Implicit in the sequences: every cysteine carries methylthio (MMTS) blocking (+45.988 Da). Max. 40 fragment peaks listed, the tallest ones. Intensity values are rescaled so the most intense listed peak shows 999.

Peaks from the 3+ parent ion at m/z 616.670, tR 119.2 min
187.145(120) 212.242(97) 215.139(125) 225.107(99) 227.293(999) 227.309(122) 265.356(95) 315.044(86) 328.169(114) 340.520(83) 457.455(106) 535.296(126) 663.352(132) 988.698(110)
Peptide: LTMLVSAVEQLQVMASK (confidence 0.60)
Neutral mass: 1846.988 Da
Peak labels:
187.145  a2
215.139  b2
328.169  b3-H2O
535.296  y5
663.352  y6

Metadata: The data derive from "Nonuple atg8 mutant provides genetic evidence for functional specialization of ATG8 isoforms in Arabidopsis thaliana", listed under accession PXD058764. The origin of the sample is Arabidopsis thaliana. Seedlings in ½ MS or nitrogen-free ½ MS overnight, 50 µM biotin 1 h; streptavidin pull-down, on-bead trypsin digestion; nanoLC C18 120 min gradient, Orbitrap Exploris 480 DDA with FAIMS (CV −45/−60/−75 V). Recorded for this sample: strain: Col-0; material: seedlings, 7-day-old; extract: streptavidin pull-down of biotinylated proteins, on-bead trypsin digest. Digestion was done with trypsin. Spectra were recorded on Orbitrap Exploris 480 using HCD fragmentation.